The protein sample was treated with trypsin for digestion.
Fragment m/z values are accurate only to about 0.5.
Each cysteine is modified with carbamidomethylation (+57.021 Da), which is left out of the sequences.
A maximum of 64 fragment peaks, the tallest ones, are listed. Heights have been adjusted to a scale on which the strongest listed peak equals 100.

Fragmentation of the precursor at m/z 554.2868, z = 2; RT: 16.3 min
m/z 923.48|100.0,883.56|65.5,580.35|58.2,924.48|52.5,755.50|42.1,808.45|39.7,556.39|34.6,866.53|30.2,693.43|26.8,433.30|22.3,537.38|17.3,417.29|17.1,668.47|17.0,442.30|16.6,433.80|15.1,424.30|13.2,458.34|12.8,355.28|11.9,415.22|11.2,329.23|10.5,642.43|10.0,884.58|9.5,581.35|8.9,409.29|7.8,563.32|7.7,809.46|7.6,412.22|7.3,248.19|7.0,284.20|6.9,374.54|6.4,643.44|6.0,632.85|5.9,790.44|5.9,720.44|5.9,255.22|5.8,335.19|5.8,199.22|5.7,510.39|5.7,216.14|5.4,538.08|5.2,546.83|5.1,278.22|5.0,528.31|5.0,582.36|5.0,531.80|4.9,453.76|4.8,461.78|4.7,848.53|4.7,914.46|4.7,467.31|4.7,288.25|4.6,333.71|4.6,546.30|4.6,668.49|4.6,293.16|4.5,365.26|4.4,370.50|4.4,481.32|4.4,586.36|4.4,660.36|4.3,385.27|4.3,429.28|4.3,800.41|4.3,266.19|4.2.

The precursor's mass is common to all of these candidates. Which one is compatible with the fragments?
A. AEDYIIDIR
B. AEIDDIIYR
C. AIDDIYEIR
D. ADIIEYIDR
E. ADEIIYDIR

C, namely AIDDIYEIR.

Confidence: firm
Assigned peaks: y2+ (288.25) | b4+ (415.22) | y3+ (417.29) | b5+ (528.31) | y4-NH3+ (563.32) | y4+ (580.35) | y4+ isotope (581.35) | y5+ (693.43) | y6-H2O+ (790.44) | y6+ (808.45) | y6+ isotope (809.46) | y7+ (923.48) | y7+ isotope (924.48)